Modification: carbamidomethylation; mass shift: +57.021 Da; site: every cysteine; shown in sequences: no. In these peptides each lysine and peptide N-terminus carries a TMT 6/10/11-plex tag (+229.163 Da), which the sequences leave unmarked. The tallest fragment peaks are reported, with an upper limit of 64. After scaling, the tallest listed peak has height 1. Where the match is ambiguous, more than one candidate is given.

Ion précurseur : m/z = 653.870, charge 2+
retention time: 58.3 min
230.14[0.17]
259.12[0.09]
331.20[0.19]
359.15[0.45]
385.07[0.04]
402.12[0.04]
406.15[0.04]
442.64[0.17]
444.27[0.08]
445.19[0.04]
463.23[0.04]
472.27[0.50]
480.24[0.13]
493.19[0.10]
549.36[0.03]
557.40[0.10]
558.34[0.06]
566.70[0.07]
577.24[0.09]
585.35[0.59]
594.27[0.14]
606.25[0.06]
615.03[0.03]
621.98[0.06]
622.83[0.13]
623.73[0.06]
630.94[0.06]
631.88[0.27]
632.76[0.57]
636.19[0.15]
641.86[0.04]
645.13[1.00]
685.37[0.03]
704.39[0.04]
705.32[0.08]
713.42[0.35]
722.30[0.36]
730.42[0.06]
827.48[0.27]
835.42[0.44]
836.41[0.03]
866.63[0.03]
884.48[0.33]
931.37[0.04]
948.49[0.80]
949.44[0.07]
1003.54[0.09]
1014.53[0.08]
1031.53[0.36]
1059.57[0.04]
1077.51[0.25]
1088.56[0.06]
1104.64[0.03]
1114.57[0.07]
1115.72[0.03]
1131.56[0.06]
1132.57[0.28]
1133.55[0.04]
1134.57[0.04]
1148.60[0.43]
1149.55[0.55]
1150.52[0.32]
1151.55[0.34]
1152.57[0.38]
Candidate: ELIQNGFTR, very high, 99%
Formula: C55[13C]4H96N15[15N]O17 | Monoisotopic mass: 1305.7244 Da | Backbone bonds with an ion: 8 of 8
Fragment annotation:
480.24 → y(4)
594.27 → y(5)
722.30 → y(6)
835.42 → y(7)
948.49 → y(8)
359.15 → b(1)
472.27 → b(2)
585.35 → b(3)
713.42 → b(4)
827.48 → b(5)
884.48 → b(6)
1031.53 → b(7)
1132.57 → b(8)
259.12 → y(2)-NH3
406.15 → y(3)-NH3
463.23 → y(4)-NH3
577.24 → y(5)-NH3
704.39 → y(6)-H2O
705.32 → y(6)-NH3
931.37 → y(8)-NH3
1014.53 → b(7)-NH3
1114.57 → b(8)-H2O
331.20 → a(1)
444.27 → a(2)
557.40 → a(3)
685.37 → a(4)
1003.54 → a(7)
1104.64 → a(8)
645.13 → prec-H2O²⁺
836.41 → y(7) isotope
949.44 → y(8) isotope
1115.72 → b(8)-H2O isotope
1133.55 → b(8) isotope

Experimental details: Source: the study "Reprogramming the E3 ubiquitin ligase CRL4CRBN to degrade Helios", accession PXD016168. The origin of the sample is Homo sapiens. The sample: run type: fraction series; strain: Jurkat; material: cells; health: T-cell acute lymphoblastic leukemia cell line; time: 4 hours; tmt channels: vehicle (DMSO) x3, ALV1 1 µM, ALV2 1 µM; fraction: 5. The sample was digested using trypsin. Spectra from Orbitrap Fusion Lumos, fragmentation method CID. Fragment m/z values are accurate only to about 0.5.